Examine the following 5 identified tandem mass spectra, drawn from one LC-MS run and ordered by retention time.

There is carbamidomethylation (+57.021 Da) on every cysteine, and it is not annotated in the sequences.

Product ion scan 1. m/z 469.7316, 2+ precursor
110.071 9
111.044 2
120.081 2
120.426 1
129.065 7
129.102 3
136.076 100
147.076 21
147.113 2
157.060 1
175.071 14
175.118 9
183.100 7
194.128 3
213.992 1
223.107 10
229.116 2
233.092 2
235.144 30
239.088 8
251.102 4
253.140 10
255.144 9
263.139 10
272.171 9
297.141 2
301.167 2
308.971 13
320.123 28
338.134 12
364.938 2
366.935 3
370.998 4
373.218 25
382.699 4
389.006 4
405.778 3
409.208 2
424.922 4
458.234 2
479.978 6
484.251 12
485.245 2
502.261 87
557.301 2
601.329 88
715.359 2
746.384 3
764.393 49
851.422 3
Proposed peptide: SSYVETPR
Estimated confidence: firm, 99%
Other contenders: -
Mass error: -2.0 ppm
Ion assignments: y1+ at 175.118, y2+ at 272.171, y3+ at 373.218, y4+ at 502.261, y5+ at 601.329, y5++ at 301.167, y6+ at 764.393, y6++ at 382.699, y7+ at 851.422, b2+ at 175.071, b3+ at 338.134, y2-NH3+ at 255.144, y4-H2O+ at 484.251, y6-H2O+ at 746.384, b2-H2O+ at 157.060, b3-H2O+ at 320.123, a2+ at 147.076, internal SY-CO at 223.107, internal VE at 229.116, internal SY-H2O at 233.092, internal YV-CO at 235.144, internal SY at 251.102, internal YV at 263.139, immonium Y at 136.076

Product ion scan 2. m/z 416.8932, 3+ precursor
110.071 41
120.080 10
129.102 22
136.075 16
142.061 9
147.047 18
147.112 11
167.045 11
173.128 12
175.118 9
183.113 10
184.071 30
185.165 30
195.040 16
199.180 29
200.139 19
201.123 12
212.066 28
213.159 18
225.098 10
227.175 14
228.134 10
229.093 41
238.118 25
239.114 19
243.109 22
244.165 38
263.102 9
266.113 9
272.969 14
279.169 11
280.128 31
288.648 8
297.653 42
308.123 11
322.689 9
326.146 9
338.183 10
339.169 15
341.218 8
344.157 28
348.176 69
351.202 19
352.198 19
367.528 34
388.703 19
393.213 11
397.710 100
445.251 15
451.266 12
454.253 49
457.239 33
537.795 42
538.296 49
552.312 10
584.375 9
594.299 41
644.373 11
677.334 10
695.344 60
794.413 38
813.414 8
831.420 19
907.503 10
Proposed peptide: NNIIVTHLTHS
Estimated confidence: firm, 99%
Other contenders: -
Mass error: -3.6 ppm
Ion assignments: y2+ at 243.109, y3+ at 344.157, y4+ at 457.239, y5+ at 594.299, y5++ at 297.653, y6+ at 695.344, y6++ at 348.176, y7+ at 794.413, y7++ at 397.710, y8+ at 907.503, y8++ at 454.253, b2+ at 229.093, y2-H2O+ at 225.098, y3-H2O+ at 326.146, y5-H2O++ at 288.648, y6-H2O+ at 677.334, y6-H2O++ at 339.169, y7-H2O++ at 388.703, y8-H2O++ at 445.251, b2-NH3+ at 212.066, internal VT-CO at 173.128, internal VT-H2O at 183.113, internal IV-CO at 185.165, internal II-CO at 199.180, internal NI-CO at 200.139, internal VT at 201.123, internal IV at 213.159, internal II at 227.175, internal NI at 228.134, internal TH at 239.114, internal VTH at 338.183, internal NII at 341.218, internal THL at 352.198, internal IVTH at 451.266, immonium H at 110.071

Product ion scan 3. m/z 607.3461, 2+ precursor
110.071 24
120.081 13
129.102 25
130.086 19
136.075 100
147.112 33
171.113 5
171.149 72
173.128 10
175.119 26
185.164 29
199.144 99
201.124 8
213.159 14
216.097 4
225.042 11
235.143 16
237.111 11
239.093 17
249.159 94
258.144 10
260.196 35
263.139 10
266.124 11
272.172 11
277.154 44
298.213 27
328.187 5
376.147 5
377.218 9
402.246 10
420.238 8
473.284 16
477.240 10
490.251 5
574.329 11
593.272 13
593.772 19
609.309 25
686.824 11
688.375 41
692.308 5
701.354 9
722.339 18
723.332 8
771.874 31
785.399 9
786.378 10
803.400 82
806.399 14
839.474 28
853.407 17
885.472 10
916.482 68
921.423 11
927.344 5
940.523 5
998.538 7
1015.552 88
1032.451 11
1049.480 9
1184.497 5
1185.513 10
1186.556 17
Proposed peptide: VVVLDNTALNR
Estimated confidence: firm, 99%
Other contenders: -
Mass error: -4.1 ppm
Ion assignments: y1+ at 175.119, y3+ at 402.246, y4+ at 473.284, y5+ at 574.329, y6+ at 688.375, y7+ at 803.400, y8+ at 916.482, y9+ at 1015.552, b2+ at 199.144, b3+ at 298.213, y7-NH3+ at 786.378, a2+ at 171.149, internal VLD at 328.187

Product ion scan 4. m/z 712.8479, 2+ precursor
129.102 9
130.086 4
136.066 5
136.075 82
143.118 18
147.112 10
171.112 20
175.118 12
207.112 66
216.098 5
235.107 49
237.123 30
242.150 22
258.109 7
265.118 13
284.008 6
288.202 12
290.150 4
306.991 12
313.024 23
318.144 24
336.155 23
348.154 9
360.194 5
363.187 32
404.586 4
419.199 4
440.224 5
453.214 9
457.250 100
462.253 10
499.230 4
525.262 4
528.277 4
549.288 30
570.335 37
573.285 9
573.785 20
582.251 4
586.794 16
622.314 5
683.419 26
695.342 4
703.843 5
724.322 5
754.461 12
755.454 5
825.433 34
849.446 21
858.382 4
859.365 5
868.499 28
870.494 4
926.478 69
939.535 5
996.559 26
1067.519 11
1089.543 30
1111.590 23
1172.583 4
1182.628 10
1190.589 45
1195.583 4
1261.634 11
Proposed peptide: YATYTLYSVSEK
Estimated confidence: firm, 99%
Other contenders: -
Mass error: -4.1 ppm
Ion assignments: y1+ at 147.112, y3+ at 363.187, y4+ at 462.253, y5+ at 549.288, y7+ at 825.433, y8+ at 926.478, y9+ at 1089.543, y10+ at 1190.589, y11+ at 1261.634, b2+ at 235.107, b3+ at 336.155, y1-H2O+ at 129.102, y1-NH3+ at 130.086, y10-H2O+ at 1172.583, y10-H2O++ at 586.794, y11-H2O++ at 622.314, b3-H2O+ at 318.144, b5-H2O+ at 582.251, b6-H2O+ at 695.342, a2+ at 207.112, p-H2O++ at 703.843, internal TY-CO at 237.123, internal TY at 265.118, immonium Y at 136.075

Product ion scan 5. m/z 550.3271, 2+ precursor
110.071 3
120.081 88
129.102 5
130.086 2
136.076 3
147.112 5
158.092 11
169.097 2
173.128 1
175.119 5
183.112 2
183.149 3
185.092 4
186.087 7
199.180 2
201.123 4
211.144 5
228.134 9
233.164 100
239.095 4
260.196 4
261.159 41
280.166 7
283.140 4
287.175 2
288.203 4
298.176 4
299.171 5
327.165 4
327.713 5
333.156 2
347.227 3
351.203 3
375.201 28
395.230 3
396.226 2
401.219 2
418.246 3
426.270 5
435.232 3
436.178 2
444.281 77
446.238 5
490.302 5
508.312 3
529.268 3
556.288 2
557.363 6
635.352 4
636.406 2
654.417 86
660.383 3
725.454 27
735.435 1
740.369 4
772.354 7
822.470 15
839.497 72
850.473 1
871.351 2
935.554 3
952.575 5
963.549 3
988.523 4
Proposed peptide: FLNAPLPSIK
Estimated confidence: firm, 99%
Other contenders: -
Mass error: -3.7 ppm
Ion assignments: y1+ at 147.112, y2+ at 260.196, y3+ at 347.227, y4+ at 444.281, y5+ at 557.363, y6+ at 654.417, y6++ at 327.713, y7+ at 725.454, y8+ at 839.497, y9+ at 952.575, b2+ at 261.159, b3+ at 375.201, b4+ at 446.238, y1-H2O+ at 129.102, y1-NH3+ at 130.086, y4-H2O+ at 426.270, y6-H2O+ at 636.406, y8-NH3+ at 822.470, y9-NH3+ at 935.554, a2+ at 233.164, a4+ at 418.246, internal NA-CO at 158.092, internal AP at 169.097, internal SI-CO at 173.128, internal SI-H2O at 183.112, internal PL-CO at 183.149, internal PS at 185.092, internal NA at 186.087, internal SI at 201.123, internal PL at 211.144, internal LN at 228.134, internal LPS-H2O at 280.166, internal NAP at 283.140, internal LPS at 298.176, internal LNA at 299.171, internal PLPS at 395.230, internal LNAP at 396.226, internal PLPSI at 508.312, immonium F at 120.081

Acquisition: The sample derives from Homo sapiens. Frag. method: HCD.